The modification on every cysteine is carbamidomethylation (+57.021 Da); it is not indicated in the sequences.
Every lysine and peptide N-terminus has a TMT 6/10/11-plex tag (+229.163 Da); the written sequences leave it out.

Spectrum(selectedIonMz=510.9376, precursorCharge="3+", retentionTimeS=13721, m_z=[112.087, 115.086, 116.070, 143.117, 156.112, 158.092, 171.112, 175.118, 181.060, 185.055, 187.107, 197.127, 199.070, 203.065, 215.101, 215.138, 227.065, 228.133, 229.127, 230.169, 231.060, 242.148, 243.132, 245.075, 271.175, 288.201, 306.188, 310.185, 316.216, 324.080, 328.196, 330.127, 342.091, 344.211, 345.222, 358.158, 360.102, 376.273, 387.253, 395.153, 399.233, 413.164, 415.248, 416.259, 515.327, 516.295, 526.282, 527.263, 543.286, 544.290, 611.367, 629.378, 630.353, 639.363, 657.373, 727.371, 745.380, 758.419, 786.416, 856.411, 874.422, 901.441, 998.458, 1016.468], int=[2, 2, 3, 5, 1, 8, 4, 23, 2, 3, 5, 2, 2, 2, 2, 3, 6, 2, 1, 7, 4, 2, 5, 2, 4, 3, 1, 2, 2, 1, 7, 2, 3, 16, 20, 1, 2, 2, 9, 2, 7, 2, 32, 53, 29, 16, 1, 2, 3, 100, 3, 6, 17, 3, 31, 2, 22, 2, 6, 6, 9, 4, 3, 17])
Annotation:
- 112.087: imm. R-NH3
- 143.117: VA-CO internal
- 158.092: y1-NH3
- 171.112: VA internal
- 175.118: y1
- 187.107: DV-CO internal
- 203.065: DD-CO internal
- 215.101: DV internal
- 215.138: EL-CO internal
- 227.065: ED-H2O internal
- 228.133: VAG internal
- 230.169: tag ion
- 231.060: DD internal
- 242.148: AGL internal
- 243.132: EL internal
- 245.075: ED internal
- 271.175: y2-NH3
- 288.201: y2
- 316.216: a1
- 328.196: y3-NH3
- 330.127: DDV internal
- 342.091: EDD-H2O internal
- 344.211: b1
- 345.222: y3
- 358.158: LED internal
- 360.102: EDD internal
- 387.253: a2
- 399.233: y4-NH3
- 415.248: b2
- 416.259: y4
- 515.327: y5
- 516.295: a3
- 526.282: b3-H2O
- 527.263: b3-NH3
- 544.290: b3
- 629.378: a4
- 630.353: y6
- 639.363: b4-H2O
- 657.373: b4
- 727.371: y7-H2O
- 745.380: y7
- 758.419: a5
- 786.416: b5
- 856.411: y8-H2O
- 874.422: y8
- 901.441: b6
- 998.458: b7-H2O
- 1016.468: b7
Peptide call: NAELEDDVAGLR
Match confidence: high, 99%
Chemical formula: C61[13C]4H108N17[15N]O24 | Theoretical neutral mass: 1529.7888 Da | Error: +1.4 ppm | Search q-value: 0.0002 | Precursor neutral mass: 1529.791 Da | Residues the ladder does not order: none

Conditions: Source species: Chlamydomonas reinhardtii. Enzyme used for proteolysis: trypsin. The data were collected using HCD fragmentation.